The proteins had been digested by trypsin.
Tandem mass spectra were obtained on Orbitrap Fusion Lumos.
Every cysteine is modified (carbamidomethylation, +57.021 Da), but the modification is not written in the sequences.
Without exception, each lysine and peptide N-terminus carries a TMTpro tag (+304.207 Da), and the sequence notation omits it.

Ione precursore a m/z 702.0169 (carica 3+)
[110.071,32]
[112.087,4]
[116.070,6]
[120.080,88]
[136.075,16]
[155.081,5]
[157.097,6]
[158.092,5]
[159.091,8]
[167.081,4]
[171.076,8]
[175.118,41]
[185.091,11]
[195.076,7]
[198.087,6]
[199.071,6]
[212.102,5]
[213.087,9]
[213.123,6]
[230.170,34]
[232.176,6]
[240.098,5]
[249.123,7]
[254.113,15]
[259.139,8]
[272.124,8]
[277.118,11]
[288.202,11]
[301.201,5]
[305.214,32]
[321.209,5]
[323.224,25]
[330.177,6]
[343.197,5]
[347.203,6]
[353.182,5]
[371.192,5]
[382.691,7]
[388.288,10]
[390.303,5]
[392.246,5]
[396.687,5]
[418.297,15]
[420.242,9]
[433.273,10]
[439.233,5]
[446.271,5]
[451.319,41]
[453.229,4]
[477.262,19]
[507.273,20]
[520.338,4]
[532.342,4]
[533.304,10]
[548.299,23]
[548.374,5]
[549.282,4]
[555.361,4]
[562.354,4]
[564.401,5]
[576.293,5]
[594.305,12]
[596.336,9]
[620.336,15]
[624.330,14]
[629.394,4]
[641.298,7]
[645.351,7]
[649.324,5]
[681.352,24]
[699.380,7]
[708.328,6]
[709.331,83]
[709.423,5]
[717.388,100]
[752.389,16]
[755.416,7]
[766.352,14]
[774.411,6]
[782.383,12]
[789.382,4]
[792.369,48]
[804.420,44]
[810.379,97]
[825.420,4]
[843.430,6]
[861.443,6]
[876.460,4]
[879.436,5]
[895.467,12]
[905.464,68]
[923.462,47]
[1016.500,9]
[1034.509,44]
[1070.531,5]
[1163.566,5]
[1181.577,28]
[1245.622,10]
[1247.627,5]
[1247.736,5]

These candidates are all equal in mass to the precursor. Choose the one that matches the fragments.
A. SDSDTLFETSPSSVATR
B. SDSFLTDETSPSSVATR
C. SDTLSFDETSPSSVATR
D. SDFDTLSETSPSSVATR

A

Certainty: confident
Matched peaks: 175.118 [y_1], 347.203 [y_3], 446.271 [y_4], 533.304 [y_5], 620.336 [y_6], 717.388 [y_7], 804.420 [y_8], 905.464 [y_9], 1034.509 [y_10], 1181.577 [y_11], 392.246 [b_1], 507.273 [b_2], 594.305 [b_3], 709.331 [b_4], 810.379 [b_5], 923.462 [b_6], 1070.531 [b_7], 158.092 [y_1-NH3], 259.139 [y_2-NH3], 330.177 [y_3-NH3], 699.380 [y_7-H2O], 1016.500 [y_10-H2O], 1163.566 [y_11-H2O], 576.293 [b_3-H2O], 792.369 [b_5-H2O], 782.383 [a_5], 895.467 [a_6], 157.097 [internal SP-CO], 167.081 [internal SP-H2O], 185.091 [internal SP], 249.123 [internal FE-CO], 254.113 [internal SPS-H2O], 272.124 [internal SPS], 277.118 [internal FE], 371.192 [internal PSSV], 112.087 [imm R-NH3], 120.080 [imm F], 305.214 [whole tag]